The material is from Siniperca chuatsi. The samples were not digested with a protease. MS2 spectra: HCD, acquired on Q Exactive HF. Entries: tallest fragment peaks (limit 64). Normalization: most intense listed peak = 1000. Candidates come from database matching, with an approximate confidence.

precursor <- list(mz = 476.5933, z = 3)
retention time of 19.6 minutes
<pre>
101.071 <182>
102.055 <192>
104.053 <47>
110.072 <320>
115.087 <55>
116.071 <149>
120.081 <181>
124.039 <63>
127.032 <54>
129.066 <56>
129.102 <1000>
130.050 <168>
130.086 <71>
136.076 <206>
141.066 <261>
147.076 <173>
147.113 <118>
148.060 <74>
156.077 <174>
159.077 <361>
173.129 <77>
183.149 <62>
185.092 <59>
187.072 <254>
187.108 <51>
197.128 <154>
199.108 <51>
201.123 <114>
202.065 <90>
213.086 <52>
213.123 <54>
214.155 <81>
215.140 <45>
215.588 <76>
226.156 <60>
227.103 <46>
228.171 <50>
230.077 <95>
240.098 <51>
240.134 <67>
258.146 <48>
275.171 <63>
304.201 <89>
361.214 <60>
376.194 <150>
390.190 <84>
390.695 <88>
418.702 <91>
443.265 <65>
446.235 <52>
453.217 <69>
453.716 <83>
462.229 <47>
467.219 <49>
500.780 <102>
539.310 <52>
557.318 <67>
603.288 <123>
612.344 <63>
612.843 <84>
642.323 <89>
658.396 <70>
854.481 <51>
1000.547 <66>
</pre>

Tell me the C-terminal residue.
The residue is glutamine (Q).

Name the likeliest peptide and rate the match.
GEQIDNLQRVKQ
Posterior probability: 0.99

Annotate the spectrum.
147.076: y1
275.171: y2
658.396: y5
443.265: y7(2+)
1000.547: y8
500.780: y8(2+)
557.318: y9(2+)
187.072: b2
129.066: y1-H2O
130.050: y1-NH3
258.146: y2-NH3
612.344: y10-H2O(2+)
612.843: y10-NH3(2+)
159.077: a2
101.071: imm Q
102.055: imm E